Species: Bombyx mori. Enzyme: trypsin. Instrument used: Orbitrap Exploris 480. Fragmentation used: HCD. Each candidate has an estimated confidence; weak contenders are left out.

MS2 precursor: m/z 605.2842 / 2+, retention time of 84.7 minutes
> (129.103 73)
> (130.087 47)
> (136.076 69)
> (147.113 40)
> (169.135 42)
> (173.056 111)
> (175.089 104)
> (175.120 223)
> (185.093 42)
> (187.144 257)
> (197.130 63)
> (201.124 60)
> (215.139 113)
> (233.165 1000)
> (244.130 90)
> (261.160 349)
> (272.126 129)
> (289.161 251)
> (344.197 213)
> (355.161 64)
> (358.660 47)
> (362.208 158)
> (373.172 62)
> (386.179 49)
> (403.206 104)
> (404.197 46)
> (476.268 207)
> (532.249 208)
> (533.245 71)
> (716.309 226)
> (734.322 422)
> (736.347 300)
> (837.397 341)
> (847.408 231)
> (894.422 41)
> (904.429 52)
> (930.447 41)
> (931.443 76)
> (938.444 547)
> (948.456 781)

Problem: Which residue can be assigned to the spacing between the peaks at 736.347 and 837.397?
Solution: The observed gap, 101.050, agrees with the residue mass of threonine (T), 101.048.

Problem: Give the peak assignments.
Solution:
173.056 b_2
175.120 y_1
244.130 a_3
272.126 b_3
355.161 b_4-H2O
373.172 b_4
476.268 y_4
736.347 y_6
837.397 y_7
938.444 y_8

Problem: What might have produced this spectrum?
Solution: DGVTTMEGMLR [99%]

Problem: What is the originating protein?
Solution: long-chain-fatty-acid--CoA ligase (A0A8R2DK44), residues 89 to 99 (other genes whose proteins hold it: 3).

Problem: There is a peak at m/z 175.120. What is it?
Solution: Peak m/z 175.120 -> y_1: the last residue (R), charge 1+.

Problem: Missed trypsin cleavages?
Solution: There are none.